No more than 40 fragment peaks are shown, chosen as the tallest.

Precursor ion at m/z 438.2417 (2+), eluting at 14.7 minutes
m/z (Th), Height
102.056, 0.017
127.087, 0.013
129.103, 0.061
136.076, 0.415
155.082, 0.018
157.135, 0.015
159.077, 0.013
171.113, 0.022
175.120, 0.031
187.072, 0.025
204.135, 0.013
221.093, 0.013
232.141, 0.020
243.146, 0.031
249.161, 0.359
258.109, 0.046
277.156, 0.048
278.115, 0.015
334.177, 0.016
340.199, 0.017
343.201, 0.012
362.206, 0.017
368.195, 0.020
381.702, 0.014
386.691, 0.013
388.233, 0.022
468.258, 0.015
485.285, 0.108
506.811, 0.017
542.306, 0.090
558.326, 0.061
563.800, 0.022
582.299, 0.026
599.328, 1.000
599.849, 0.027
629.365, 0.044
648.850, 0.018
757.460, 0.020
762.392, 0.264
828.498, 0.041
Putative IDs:
  LYGGPGVGR (99%)
Precursor mass error: +3.1 ppm; Matched intensity: 82%; Protein match: Cobalt-precorrin-5B C(1)-methyltransferase (cbiD, A0A1M6DKW5); Precursor neutral mass: 874.469 Da; Order taken from the database: G6-V7
Ions assigned: int(GP-CO) (127.087), immonium Y (136.076), int(GP) (155.082), y1 (175.120), int(YG) (221.093), y2 (232.141), y5^2+ (243.146), a2 (249.161), b2 (277.156), int(YGG) (278.115), b3 (334.177), y8^2+ (381.702), y4 (388.233), y5-NH3 (468.258), y5 (485.285), y6 (542.306), y7-NH3 (582.299), y7 (599.328), y8 (762.392)

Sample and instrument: The sample originates from Desulfofundulus sp. TPOSR. The peptides come from proteins digested with trypsin. Fragmentation: HCD; instrument: Orbitrap Exploris 480.